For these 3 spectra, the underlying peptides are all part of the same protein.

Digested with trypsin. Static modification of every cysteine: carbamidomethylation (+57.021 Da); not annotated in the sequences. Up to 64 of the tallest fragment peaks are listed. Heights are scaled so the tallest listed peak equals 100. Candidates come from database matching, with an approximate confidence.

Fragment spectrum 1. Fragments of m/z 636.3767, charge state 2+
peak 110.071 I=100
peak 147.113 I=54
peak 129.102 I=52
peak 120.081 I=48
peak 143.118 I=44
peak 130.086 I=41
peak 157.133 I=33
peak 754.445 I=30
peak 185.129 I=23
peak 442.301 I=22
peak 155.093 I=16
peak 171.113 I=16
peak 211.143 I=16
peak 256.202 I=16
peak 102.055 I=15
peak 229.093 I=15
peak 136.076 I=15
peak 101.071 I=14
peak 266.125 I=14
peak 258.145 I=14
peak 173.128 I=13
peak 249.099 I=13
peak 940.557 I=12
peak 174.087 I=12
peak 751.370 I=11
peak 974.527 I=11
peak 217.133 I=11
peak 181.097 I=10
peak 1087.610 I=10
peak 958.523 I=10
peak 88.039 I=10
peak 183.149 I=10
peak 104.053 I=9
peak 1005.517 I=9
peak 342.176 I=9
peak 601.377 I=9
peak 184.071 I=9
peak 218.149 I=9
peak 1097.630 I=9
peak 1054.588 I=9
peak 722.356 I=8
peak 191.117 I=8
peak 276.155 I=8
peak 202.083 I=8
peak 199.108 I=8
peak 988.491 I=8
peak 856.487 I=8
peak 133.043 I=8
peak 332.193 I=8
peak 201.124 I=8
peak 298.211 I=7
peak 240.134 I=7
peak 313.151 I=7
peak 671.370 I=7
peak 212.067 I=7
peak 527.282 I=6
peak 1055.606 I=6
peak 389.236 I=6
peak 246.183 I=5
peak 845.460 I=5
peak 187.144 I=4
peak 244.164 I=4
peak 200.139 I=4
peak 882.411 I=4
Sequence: ALLFRPLENAK (high)
Fragment assignments: y1+ (147.11); y2+ (218.15); y3+ (332.19); y6+ (671.37); y8+ (974.53); y9+ (1087.61); b2+ (185.13); b3+ (298.21); b5+ (601.38); b8+ (940.56); b9+ (1054.59); y1-H2O+ (129.10); y1-NH3+ (130.09); y2-H2O+ (200.14); y2-NH3+ (201.12); a2+ (157.13); E immonium (102.06); F immonium (120.08)
Likely co-fragmented peptide: HQDLSLGMLEK (2+), giving b2+ (266.13); y2+ (276.16); y3+ (389.24); b7+ (751.37); b8+ (882.41); y9+ (1005.52)

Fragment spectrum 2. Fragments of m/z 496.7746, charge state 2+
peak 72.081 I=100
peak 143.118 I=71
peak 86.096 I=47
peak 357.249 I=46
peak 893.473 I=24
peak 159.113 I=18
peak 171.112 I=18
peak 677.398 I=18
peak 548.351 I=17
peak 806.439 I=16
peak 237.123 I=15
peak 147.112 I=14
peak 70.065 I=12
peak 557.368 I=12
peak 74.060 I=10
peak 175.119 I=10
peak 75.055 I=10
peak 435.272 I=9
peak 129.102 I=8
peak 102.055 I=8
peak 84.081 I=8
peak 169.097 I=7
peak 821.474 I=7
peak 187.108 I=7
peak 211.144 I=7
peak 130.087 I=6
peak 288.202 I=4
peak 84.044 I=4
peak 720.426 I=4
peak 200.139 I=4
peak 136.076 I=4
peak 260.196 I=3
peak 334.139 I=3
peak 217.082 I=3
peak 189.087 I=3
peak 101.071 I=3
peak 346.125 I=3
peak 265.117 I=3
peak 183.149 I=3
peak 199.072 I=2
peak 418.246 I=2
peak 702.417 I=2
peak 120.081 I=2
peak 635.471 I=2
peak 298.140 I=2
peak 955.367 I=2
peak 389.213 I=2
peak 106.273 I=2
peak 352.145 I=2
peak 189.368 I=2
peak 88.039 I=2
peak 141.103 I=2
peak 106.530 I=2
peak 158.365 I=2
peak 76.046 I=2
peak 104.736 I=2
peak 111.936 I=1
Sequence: VSEELFLR (high)
Fragment assignments: y1+ (175.12); y2+ (288.20); y3+ (435.27); y4+ (548.35); y5+ (677.40); y6+ (806.44); y7+ (893.47); b2+ (187.11); y3-NH3+ (418.25); b2-H2O+ (169.10); b3-H2O+ (298.14); a2+ (159.11); internal SE-CO (189.09); internal SE-H2O (199.07); internal SE (217.08); internal SEE (346.13); V immonium (72.08); E-H2O immonium (84.04); L/I immonium (86.10); E immonium (102.06); F immonium (120.08)

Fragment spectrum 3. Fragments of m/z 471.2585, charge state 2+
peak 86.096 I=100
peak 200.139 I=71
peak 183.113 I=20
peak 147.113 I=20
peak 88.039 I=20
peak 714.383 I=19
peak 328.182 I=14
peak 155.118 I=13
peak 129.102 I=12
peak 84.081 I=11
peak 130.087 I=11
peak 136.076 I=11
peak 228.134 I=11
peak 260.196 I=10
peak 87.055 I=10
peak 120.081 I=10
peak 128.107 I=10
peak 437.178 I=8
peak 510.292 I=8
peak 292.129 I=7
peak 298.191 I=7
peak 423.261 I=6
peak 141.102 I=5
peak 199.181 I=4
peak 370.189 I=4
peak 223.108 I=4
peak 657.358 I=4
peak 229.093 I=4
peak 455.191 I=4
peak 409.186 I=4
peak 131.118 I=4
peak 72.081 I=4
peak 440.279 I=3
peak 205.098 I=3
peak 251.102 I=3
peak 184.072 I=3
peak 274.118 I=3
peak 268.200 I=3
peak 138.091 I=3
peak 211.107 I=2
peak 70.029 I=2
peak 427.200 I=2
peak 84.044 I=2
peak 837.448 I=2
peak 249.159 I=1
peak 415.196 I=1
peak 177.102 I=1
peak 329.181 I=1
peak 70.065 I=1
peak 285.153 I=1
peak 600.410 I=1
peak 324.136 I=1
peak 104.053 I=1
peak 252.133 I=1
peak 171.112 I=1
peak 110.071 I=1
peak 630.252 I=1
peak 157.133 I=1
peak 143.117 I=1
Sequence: NLGFSYIK (high)
Fragment assignments: y1+ (147.11); y2+ (260.20); y3+ (423.26); y4+ (510.29); y5+ (657.36); y5++ (329.18); y6+ (714.38); b2+ (228.13); b3+ (285.15); y1-H2O+ (129.10); y1-NH3+ (130.09); b2-NH3+ (211.11); b4-NH3+ (415.20); a1+ (87.06); a2+ (200.14); internal LG-CO (143.12); internal LG (171.11); internal GF-CO (177.10); internal GF (205.10); internal SY-CO (223.11); internal SY (251.10); internal GFS-H2O (274.12); internal GFS (292.13); internal GFSY (455.19); K-NH3 immonium (84.08); L/I immonium (86.10); F immonium (120.08); Y immonium (136.08)

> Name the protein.
Branched-chain-amino-acid aminotransferase (ilvE, O26004, Helicobacter pylori).

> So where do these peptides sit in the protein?
NLGFSYIK (11-18), ALLFRPLENAK (72-82), VSEELFLR (96-103).

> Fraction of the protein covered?
8%, that is 27 of 340 residues.